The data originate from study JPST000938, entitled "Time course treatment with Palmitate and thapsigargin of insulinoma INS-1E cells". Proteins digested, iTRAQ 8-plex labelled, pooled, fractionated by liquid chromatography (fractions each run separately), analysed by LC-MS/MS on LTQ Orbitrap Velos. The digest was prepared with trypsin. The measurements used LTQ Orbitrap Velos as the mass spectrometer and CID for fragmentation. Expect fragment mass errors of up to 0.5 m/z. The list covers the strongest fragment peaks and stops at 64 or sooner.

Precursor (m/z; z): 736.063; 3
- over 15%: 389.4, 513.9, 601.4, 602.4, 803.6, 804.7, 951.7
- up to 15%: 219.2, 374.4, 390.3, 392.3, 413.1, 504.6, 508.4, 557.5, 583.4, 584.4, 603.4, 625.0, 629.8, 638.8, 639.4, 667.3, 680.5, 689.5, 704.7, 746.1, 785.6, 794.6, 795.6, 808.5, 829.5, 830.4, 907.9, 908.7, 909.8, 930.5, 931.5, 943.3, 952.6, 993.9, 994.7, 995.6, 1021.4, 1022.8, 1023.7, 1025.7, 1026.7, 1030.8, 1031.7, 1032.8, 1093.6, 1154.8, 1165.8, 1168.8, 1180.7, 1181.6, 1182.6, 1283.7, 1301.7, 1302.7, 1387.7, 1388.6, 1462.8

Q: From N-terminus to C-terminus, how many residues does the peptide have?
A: A total of 14 residues.

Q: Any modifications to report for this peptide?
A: Yes, the peptide bears an iTRAQ 8-plex tag on the N-terminus and an iTRAQ 8-plex tag on K2.

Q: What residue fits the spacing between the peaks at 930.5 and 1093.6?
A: The distance between the peaks is 163.1, which fits the residue mass of tyrosine (Y), 163.1.

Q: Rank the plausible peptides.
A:
1. (itraq8)-SK(itraq8)SDSYTLDPDTLR (near certain, 99%)

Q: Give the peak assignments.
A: 389.4: y3, 601.4: y5, 829.5: y7, 930.5: y8, 1093.6: y9, 1180.7: y10, 1026.7: b4, 513.9: b4²⁺, 557.5: b5²⁺, 689.5: b7²⁺, 746.1: b8²⁺, 803.6: b9²⁺, 909.8: b11²⁺, 584.4: y5-NH3, 680.5: b7-H2O²⁺, 794.6: b9-H2O²⁺, 390.3: y3+i, 602.4: y5+i, 830.4: y7+i, 931.5: y8+i, 1181.6: y10+i

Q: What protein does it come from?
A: RCR-type E3 ubiquitin transferase (Mycbp2, A0A8I6A2N3, Rattus norvegicus), residues 3060 to 3073.

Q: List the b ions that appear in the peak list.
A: b4, b5, b7, b8, b9 and b11.

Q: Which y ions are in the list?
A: y3, y5, y7, y8, y9 and y10.